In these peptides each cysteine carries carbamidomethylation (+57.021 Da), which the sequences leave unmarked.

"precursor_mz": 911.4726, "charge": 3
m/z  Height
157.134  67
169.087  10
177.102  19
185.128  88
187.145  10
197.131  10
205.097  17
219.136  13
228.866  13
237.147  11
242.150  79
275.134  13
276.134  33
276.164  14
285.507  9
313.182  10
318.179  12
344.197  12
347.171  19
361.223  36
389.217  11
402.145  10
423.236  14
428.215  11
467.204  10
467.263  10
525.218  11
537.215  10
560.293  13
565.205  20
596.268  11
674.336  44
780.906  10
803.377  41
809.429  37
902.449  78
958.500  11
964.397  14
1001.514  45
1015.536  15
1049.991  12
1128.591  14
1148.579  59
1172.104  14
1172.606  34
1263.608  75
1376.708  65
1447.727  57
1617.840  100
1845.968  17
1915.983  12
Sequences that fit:
1. ALGFAGGELAN(+0.98)IGLALDFVVENHFTR: about even
2. ALGFAGGELANIGLALDFVVENHFTR as its M+1 isotope: less likely
Deamidation and a 13C precursor both add about 1 Da.
Measured neutral mass: 2731.396 Da
Peak assignments under the best match: y14 = 1617.840 | b2 = 185.128 | b3 = 242.150 | y7 = 902.449 | y10 = 1263.608 | a2 = 157.134 | y11 = 1376.708 | y9 = 1148.579 | y12 = 1447.727 | y8 = 1001.514 | y5 = 674.336 | y6 = 803.377 | y14^2 = 809.429 | a4 = 361.223 | b13 = 1172.606 | int GFA = 276.134 | int GF-28 = 177.102 | int GF = 205.097 | y16 = 1845.968 | y18^2 = 1015.536 | y2 = 276.164 | y3 = 423.236 | y4 = 560.293 | int LGF = 318.179 | b4 = 389.217 | y13^2 = 780.906

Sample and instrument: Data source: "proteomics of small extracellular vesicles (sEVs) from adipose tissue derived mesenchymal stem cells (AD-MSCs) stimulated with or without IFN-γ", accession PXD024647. The origin of the sample is Homo sapiens. Protease for the digest: trypsin. Instrument used: Q Exactive HF.